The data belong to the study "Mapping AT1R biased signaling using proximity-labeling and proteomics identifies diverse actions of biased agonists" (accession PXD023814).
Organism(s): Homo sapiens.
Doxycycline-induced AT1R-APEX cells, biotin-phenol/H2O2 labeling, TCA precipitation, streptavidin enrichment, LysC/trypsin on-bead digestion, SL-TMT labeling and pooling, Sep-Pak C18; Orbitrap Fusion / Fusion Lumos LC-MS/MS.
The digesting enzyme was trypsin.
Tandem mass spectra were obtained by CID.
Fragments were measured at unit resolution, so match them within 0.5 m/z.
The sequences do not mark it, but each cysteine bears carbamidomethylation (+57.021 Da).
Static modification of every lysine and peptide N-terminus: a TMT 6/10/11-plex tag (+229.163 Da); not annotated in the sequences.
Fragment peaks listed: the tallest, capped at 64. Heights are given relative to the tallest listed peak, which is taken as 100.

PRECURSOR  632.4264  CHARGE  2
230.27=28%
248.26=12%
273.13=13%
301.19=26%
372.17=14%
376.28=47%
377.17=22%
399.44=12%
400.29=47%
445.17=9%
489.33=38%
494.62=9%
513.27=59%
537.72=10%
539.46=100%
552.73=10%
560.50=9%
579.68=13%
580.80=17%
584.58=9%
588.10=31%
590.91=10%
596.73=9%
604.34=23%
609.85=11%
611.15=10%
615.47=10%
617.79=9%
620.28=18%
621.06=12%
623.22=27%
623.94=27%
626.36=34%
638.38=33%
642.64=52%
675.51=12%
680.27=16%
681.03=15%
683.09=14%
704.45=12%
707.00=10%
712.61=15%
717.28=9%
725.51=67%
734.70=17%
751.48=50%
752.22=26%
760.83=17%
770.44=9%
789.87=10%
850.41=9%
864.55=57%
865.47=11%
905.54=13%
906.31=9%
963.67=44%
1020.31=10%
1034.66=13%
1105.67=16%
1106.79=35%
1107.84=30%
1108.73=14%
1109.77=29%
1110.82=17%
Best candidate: AVILVYK, 99%
Modified residues: only the fixed ones
Monoisotopic mass: 1262.8368 Da
Precursor mass error: +1.2 ppm
Share of listed intensity explained: 41%
Backbone bonds with an ion: 6 of 6
Protein: Rho guanine nucleotide exchange factor TIAM2 (TIAM2, Q8IVF5)
Measured neutral mass: 1262.838 Da
Peaks accounted for: 273.13 a(1); 301.19 b(1); 376.28 y(1); 400.29 b(2); 513.27 b(3); 539.46 y(2); 626.36 b(4); 638.38 y(3); 725.51 b(5); 751.48 y(4); 864.55 y(5); 865.47 y(5)+i; 963.67 y(6)